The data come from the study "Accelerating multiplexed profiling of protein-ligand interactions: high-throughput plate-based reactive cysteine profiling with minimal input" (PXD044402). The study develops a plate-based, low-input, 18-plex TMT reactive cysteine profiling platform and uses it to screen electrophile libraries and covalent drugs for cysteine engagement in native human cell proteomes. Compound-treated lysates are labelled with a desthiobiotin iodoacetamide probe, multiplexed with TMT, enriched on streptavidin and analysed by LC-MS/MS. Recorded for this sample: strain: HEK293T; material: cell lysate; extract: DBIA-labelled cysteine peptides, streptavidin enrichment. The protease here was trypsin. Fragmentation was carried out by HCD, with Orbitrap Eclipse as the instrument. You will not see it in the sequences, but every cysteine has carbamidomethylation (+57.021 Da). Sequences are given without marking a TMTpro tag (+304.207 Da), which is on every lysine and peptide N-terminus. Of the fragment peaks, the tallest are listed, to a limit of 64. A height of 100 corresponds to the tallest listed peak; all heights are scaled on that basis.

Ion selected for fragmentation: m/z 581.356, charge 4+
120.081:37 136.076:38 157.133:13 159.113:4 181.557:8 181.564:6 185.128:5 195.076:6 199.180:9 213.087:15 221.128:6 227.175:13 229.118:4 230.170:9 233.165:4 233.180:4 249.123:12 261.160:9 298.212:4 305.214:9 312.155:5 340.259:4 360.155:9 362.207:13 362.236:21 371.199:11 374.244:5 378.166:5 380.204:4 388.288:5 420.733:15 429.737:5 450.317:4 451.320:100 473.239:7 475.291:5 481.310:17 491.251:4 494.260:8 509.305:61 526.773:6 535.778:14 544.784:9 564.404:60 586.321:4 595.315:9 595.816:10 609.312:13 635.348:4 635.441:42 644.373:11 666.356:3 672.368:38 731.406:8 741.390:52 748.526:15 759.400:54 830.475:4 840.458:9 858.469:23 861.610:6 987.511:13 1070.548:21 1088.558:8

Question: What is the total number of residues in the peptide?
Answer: The peptide has 15 residues.

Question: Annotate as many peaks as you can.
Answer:
F immonium 120.081
Y immonium 136.076
internal LA-CO 157.133
internal LA 185.128
internal LL-CO 199.180
internal TF-CO 221.128
internal LL 227.175
internal VE 229.118
internal FL-CO 233.165
internal TF 249.123
internal FL 261.160
internal LLA 298.212
whole tag 305.214
internal LLL 340.259
internal ETF-H2O 360.155
internal TFL 362.207
b1 362.236
internal FLL 374.244
internal ETF 378.166
y1 451.320
internal TFLL 475.291
a2 481.310
internal ETFL 491.251
b2 509.305
y2 564.404
y3 635.441
a3 644.373
b3 672.368
a4 731.406
b4-H2O 741.390
y4 748.526
b4 759.400
a5 830.475
b5-H2O 840.458
b5 858.469
y5 861.610
b6 987.511
b7-H2O 1070.548
b7 1088.558

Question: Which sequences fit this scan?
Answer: GFYSVETFLLLLALK - confident, 99%

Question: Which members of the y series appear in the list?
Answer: y1, y2, y3, y4 and y5.

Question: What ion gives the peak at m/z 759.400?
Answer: The ion observed at m/z 759.400 is b4. It represents the first 4 residues (GFYS), charge 1+.